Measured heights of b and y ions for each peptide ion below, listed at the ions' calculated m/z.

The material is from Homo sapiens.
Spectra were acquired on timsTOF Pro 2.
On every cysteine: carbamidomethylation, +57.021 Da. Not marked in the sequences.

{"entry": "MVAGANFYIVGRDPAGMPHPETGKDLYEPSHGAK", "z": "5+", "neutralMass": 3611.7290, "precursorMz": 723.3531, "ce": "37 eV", "data": [[231.1162,66,"b2"],[275.1714,53,"y3"],[359.1747,90,"b4"],[363.1825,57,"y7 2+"],[412.2303,43,"y4"],[499.2623,59,"y5"],[501.2562,49,"y9 2+"],[596.3151,100,"y6"],[651.3279,91,"y12 2+"],[725.3577,71,"y7"],[810.4036,44,"b16 2+"],[814.8994,71,"y15 2+"],[888.4210,14,"y8"],[1001.5051,14,"y9"],[1025.9862,16,"y19 2+"],[1061.5048,51,"y20 2+"],[1116.5320,14,"y10"],[1509.2179,14,"b28 2+"]]}

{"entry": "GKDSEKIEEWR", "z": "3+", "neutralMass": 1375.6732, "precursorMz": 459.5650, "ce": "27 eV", "data": [[186.1237,14,"b2"],[361.1983,86,"y2"],[430.7349,64,"y6 2+"],[490.2408,100,"y3"],[517.2253,30,"b5"],[538.7722,73,"y8 2+"],[596.2856,41,"y9 2+"],[619.2834,76,"y4"],[645.3203,51,"b6"],[732.3675,16,"y5"],[860.4625,16,"y6"],[989.5051,36,"y7"]]}

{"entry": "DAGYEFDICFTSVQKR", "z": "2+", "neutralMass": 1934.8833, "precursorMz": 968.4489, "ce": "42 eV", "data": [[407.1561,100,"b4"],[431.2725,57,"y3"],[530.3409,11,"y4"],[536.1987,57,"b5"],[617.3729,50,"y5"],[683.2672,35,"b6"],[718.4206,10,"y6"],[798.2941,42,"b7"],[865.4890,48,"y7"],[911.3781,49,"b8"],[1025.5197,25,"y8"],[1071.4088,9,"b9"],[1138.6038,9,"y9"],[1218.4772,13,"b10"],[1253.6307,20,"y10"],[1319.5249,12,"b11"],[1400.6991,37,"y11"],[1505.6254,46,"b13"],[1529.7417,38,"y12"]]}

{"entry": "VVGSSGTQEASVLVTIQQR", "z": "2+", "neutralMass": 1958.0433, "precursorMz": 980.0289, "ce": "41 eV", "data": [[199.1441,82,"b2"],[303.1775,32,"y2"],[343.1976,32,"b4"],[431.2361,100,"y3"],[544.3202,73,"y4"],[645.3679,84,"y5"],[716.3574,37,"b8"],[744.4363,34,"y6"],[845.4000,70,"b9"],[857.5203,63,"y7"],[916.4371,67,"b10"],[956.5887,15,"y8"],[1003.4691,15,"b11"],[1043.6207,48,"y9"],[1102.5375,51,"b12"],[1114.6578,29,"y10"],[1215.6216,30,"b13"],[1243.7004,75,"y11"],[1314.6899,29,"b14"],[1371.7590,34,"y12"],[1472.8068,15,"y13"],[1529.8282,29,"y14"],[1616.8602,32,"y15"]]}

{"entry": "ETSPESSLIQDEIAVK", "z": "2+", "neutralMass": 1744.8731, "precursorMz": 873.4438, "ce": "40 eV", "data": [[317.2183,58,"y3"],[318.1296,88,"b3"],[415.1823,46,"b4"],[430.3024,42,"y4"],[544.2249,80,"b5"],[559.3450,82,"y5"],[631.2570,86,"b6"],[802.4305,88,"y7"],[915.5146,44,"y8"],[1028.5986,100,"y9"],[1072.5157,82,"b10"],[1115.6306,52,"y10"],[1202.6627,22,"y11"],[1515.7900,42,"y14"]]}

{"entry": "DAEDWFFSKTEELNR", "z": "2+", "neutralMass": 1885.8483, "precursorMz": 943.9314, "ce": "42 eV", "data": [[289.1619,100,"y2"],[402.2459,42,"y3"],[431.1409,97,"b4"],[531.2885,47,"y4"],[617.2202,51,"b5"],[660.3311,27,"y5"],[761.3788,72,"y6"],[764.2886,56,"b6"],[889.4738,70,"y7"],[911.3570,46,"b7"],[976.5058,51,"y8"],[998.3890,39,"b8"],[1123.5742,63,"y9"],[1227.5317,20,"b10"],[1270.6426,33,"y10"],[1485.6168,78,"b12"]]}

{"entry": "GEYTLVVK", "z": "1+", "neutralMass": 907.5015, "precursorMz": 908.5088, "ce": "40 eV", "data": [[345.2496,100,"y3"],[350.1347,51,"b3"],[451.1823,61,"b4"],[458.3337,33,"y4"],[559.3813,25,"y5"],[564.2664,32,"b5"],[663.3348,88,"b6"],[722.4447,24,"y6"],[762.4033,52,"b7"]]}

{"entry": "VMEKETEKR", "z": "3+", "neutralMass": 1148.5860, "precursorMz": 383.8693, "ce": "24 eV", "data": [[303.2139,18,"y2"],[395.7245,100,"y6 2+"],[432.2565,36,"y3"],[460.2458,46,"y7 2+"],[525.7661,38,"y8 2+"],[533.3042,41,"y4"],[662.3468,58,"y5"],[790.4418,26,"y6"],[919.4843,44,"y7"]]}